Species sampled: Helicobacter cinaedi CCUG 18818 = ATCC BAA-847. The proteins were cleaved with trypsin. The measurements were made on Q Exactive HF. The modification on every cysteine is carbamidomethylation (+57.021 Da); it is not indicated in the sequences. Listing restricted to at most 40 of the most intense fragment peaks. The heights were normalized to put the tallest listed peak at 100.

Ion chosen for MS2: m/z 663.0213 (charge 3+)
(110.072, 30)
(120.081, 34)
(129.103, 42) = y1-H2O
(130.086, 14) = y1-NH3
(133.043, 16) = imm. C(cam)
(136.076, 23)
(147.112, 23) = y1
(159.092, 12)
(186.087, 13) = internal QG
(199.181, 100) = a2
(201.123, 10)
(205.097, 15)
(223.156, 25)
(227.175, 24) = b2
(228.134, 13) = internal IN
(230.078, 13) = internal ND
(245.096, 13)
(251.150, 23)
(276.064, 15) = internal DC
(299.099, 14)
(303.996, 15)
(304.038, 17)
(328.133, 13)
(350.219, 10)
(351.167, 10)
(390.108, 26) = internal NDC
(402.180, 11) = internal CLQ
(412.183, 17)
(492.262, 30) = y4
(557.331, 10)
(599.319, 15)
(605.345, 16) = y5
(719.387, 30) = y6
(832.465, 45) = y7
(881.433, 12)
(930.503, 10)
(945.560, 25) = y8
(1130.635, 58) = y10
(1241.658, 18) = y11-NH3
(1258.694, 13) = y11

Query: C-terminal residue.
Lysine, symbol K.

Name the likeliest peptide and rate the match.
1. IINDCLQGQILNLCGKK	0.99

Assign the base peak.
At m/z 199.181: a2, corresponding to the first 2 residues (II), charge 1+, minus CO.

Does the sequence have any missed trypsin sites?
The sequence shows 1: after K16.

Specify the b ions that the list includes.
b2.